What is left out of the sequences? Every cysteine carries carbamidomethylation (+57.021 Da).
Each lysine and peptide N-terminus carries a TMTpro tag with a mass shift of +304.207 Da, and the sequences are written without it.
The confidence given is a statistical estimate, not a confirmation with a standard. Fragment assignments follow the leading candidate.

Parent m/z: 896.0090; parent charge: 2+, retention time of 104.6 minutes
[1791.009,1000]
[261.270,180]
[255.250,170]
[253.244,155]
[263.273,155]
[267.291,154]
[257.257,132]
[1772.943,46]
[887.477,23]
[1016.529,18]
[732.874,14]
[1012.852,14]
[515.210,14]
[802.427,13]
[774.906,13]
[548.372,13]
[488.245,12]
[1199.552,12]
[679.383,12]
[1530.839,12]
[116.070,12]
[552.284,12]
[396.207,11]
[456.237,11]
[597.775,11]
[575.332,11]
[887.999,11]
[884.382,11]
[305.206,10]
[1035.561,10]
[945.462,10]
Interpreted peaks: 548.37: y2; 679.38: y10 2+; 802.43: b5; 1016.53: b7; 1791.01: precursor
Best match: EGPDVDVNLPK 0.70
Observed mass: 1790.003 Da

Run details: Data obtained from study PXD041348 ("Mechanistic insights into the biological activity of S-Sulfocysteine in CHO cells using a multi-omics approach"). Taxonomy: Cricetulus griseus. The sample: run type: fraction series; strain: CHO-K1 GS; material: cells; extract: tryptic peptides, high pH reversed-phase fraction; fraction: fraction 2. The sample was digested using trypsin. The data come from timsTOF Pro.